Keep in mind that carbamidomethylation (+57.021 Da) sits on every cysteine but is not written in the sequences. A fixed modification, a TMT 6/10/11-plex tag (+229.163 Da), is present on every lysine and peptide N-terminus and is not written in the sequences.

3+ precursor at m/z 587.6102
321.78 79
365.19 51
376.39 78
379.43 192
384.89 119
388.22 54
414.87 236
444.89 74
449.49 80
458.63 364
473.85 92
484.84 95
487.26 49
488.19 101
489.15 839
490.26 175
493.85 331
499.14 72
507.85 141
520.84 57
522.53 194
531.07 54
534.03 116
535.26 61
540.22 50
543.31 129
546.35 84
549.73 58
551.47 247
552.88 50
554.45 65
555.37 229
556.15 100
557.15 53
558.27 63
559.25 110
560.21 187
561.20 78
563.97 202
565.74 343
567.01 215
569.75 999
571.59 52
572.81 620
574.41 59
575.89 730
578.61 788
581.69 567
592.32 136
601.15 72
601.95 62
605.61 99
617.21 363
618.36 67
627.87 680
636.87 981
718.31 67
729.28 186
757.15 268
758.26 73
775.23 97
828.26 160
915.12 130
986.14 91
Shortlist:
* SGGGPGSGEAGTGAPCGR (good, 90%)
PTMs: only the fixed ones | Chemical formula: C66[13C]4H114N23[15N]O27S | Monoisotopic mass: 1759.8110 Da | Mass error: -1.3 ppm | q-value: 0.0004 | Protein's organism: Homo sapiens | Residues the ladder does not order: S1-S7, G8-E9, P15-R18
Peak labels:
y8++: 388.22
b9++: 458.63
b10-H2O++: 484.84
b4 or y10++: 488.19
y4: 489.15
y4 M+1: 490.26
b10++: 493.85
y11-H2O++: 507.85
b11++: 522.53
y5 or y12++: 560.21
b12-H2O++: 563.97
b12++: 572.81
precursor-H2O+++: 581.69
b13-H2O++: 592.32
b13++: 601.15
y6: 617.21
y6 M+1: 618.36
b14-H2O++: 627.87
b14++: 636.87
y7: 718.31
b7: 729.28
y8: 775.23

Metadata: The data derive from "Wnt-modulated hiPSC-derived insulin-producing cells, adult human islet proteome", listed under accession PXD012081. Sample source (organism): Homo sapiens. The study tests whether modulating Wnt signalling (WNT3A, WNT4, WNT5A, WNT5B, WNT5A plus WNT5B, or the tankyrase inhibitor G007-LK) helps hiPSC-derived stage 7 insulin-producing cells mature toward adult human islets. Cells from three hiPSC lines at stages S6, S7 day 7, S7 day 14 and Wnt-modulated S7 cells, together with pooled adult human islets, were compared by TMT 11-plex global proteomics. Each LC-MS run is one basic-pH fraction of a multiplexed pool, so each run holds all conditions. Sample details: run type: fraction series; material: hiPSC-derived pancreatic endocrine cells and adult pancreatic islets (mixed in TMT pool); extract: basic pH reversed-phase peptide fraction. Protease for the digest: trypsin. The mass spectrometer used was Orbitrap Fusion, with CID as the fragmentation method. Fragment tolerance: 0.5 m/z.